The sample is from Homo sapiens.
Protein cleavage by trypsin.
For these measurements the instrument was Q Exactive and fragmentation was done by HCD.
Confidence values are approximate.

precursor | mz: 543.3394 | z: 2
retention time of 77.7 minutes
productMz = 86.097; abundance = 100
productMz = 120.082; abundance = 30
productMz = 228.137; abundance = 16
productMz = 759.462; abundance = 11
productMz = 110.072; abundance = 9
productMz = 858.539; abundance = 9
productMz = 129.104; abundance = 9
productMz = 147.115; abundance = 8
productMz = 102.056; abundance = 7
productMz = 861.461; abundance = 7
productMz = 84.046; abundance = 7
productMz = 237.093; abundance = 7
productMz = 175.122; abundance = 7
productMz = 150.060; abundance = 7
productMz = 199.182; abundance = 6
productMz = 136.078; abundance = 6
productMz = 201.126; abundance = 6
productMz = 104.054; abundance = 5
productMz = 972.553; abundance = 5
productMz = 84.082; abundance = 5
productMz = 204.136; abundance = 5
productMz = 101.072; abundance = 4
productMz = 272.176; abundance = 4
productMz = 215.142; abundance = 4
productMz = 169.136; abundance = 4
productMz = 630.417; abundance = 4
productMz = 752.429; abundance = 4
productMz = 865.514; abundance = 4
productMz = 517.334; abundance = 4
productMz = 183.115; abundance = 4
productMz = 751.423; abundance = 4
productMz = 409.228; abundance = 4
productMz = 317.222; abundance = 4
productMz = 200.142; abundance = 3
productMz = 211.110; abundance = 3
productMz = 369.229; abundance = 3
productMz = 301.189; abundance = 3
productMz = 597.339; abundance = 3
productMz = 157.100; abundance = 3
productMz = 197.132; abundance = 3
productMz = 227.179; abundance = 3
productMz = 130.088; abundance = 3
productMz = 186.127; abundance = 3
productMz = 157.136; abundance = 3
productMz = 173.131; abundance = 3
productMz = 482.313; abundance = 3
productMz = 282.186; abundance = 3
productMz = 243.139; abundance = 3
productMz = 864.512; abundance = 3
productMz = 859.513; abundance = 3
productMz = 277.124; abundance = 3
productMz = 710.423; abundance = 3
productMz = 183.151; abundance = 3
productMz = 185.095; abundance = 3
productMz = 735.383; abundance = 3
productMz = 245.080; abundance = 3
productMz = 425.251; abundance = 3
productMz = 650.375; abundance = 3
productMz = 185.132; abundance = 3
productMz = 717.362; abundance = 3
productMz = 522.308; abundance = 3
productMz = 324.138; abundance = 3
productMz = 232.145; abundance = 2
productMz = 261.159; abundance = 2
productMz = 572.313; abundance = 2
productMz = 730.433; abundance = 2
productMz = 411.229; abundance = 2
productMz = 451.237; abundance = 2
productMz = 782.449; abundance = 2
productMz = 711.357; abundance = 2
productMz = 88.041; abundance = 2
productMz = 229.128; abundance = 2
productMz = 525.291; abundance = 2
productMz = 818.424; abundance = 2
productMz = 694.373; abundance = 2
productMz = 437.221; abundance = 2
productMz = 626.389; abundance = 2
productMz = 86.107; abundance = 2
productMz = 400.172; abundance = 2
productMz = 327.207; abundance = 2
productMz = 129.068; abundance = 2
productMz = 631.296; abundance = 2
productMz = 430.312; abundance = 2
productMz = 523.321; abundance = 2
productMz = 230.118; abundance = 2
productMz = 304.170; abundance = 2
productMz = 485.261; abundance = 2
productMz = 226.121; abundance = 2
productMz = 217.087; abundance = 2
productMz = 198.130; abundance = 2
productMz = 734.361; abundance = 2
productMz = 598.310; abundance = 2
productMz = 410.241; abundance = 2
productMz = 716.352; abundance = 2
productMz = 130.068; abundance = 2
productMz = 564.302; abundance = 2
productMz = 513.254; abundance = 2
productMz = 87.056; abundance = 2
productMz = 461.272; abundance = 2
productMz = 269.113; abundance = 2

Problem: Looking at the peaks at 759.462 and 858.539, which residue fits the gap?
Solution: Observed difference: 99.077. Matching residue: valine (V). Residue mass: 99.068.

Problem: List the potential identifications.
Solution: INVELSLLGK
Conf.: 99%

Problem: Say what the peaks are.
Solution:
- 84.046: E-H2O immonium
- 84.082: K-NH3 immonium
- 86.097: L/I immonium
- 87.056: N immonium
- 102.056: E immonium
- 129.104: y1-H2O+
- 130.088: y1-NH3+
- 147.115: y1+
- 186.127: y2-H2O+
- 200.142: a2+
- 204.136: y2+
- 211.110: b2-NH3+
- 228.137: b2+
- 317.222: y3+
- 327.207: b3+
- 430.312: y4+
- 517.334: y5+
- 630.417: y6+
- 752.429: b7-NH3+
- 759.462: y7+
- 858.539: y8+
- 864.512: b8-H2O+
- 865.514: b8-NH3+

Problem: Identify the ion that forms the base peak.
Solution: The signal at m/z 86.097 corresponds to L/I immonium, namely the immonium ion of leucine or isoleucine.